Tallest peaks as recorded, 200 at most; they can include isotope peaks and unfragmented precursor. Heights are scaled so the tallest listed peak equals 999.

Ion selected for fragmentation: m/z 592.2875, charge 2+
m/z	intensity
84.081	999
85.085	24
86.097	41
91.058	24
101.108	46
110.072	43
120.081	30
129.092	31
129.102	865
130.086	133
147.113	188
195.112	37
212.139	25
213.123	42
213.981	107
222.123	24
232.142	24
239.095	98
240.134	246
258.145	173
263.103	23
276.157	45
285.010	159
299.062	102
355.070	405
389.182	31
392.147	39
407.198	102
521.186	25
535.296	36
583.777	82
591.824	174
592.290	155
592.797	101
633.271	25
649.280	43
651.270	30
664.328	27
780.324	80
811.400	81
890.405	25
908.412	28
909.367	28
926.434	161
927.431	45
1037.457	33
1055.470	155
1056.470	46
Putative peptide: KEDFEKMEK (confident, 99%)
Modifications: none | Mass error: +1.2 ppm | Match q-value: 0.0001 | From protein: Arginine kinase (DPMN_045310, A0A9D4I1A3) | Taxon: Dreissena polymorpha | Precursor neutral mass: 1182.560 Da | Order taken from the database: none
Identified fragments:
  147.113 y_1
  276.157 y_2
  407.198 y_3
  535.296 y_4
  664.328 y_5
  811.400 y_6
  926.434 y_7
  1055.470 y_8
  258.145 b_2
  649.280 b_5
  908.412 b_7
  1037.457 b_8
  129.102 y_1-H2O
  130.086 y_1-NH3
  389.182 y_3-H2O
  240.134 b_2-H2O
  890.405 b_7-H2O
  101.108 a_1
  583.777 prec-NH3++
  592.290 prec++
  392.147 int EDF
  521.186 int EDFE
  84.081 imm K-NH3
  120.081 imm F
  85.085 imm K-NH3 isotope
  592.797 prec++ isotope
  927.431 y_7 isotope
  1056.470 y_8 isotope

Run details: The sample analysed here came from Dreissena polymorpha. The proteins were cleaved with trypsin. These spectra were measured on Q Exactive HF.